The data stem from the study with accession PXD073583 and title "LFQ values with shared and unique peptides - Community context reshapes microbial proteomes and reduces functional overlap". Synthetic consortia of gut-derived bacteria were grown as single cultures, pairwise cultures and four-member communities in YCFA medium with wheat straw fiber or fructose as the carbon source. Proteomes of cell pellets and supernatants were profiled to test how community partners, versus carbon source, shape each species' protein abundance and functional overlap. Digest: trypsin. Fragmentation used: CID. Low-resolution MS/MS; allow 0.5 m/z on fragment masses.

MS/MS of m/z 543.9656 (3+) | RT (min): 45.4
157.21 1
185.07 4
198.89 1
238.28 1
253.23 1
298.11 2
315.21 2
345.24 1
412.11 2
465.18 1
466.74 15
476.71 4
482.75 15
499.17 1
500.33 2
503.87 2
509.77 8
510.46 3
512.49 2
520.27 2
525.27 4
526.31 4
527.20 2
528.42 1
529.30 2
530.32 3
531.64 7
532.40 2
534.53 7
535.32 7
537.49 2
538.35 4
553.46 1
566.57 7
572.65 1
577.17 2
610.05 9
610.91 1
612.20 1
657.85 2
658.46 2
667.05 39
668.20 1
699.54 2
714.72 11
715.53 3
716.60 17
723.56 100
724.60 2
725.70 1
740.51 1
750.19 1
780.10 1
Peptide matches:
* ALINSISLEEGKAER (near certain)
Mods: none
Share of listed intensity explained: 67%
Organism: Butyrivibrio fibrisolvens
Measured neutral mass: 1628.875 Da
Fragment ions:
466.74	y8++
509.77	y9++ +S
566.57	y10++ +I
610.05	y11++ +S
667.05	y12++ +N
723.56	y13++ +I
482.75	y13+++
185.07	b2 +AL
298.11	b3 +I
699.54	b7
657.85	y12-H2O++
714.72	y13-H2O++ or y13-NH3++